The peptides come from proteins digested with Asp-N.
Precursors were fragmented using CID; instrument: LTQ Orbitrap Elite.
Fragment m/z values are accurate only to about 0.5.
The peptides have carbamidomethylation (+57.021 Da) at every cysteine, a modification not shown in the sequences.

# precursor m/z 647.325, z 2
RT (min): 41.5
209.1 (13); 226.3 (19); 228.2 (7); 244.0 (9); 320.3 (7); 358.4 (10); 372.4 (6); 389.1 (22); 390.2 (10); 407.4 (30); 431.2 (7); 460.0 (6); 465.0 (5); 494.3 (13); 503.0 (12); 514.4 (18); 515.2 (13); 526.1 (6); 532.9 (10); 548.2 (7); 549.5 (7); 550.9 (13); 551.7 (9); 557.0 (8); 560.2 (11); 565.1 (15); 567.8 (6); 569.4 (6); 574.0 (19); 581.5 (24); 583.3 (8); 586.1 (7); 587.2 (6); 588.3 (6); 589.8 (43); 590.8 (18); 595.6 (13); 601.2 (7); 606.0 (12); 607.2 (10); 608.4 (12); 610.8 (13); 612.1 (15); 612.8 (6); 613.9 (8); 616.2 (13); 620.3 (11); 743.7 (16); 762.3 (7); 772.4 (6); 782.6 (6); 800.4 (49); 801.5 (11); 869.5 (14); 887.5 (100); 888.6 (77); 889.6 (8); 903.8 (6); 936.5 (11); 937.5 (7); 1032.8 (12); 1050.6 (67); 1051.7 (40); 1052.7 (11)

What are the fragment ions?
358.4 is y3; 514.4 is y4; 372.4 is y6^2+; 800.4 is y7; 887.5 is y8; 1050.6 is y9; 589.8 is y10^2+; 244.0 is b2; 407.4 is b3; 494.3 is b4; 936.5 is b8; 574.0 is b10^2+; 869.5 is y8-H2O; 226.3 is b2-H2O; 389.1 is b3-H2O; 762.3 is b7-H2O; 801.5 is y7 isotope; 937.5 is b8 isotope; 1051.7 is y9 isotope

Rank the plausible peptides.
DKYSGTQRPLE
Match probability: 99%

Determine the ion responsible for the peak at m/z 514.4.
Peak m/z 514.4 -> y4: the last 4 residues (RPLE), charge 1+.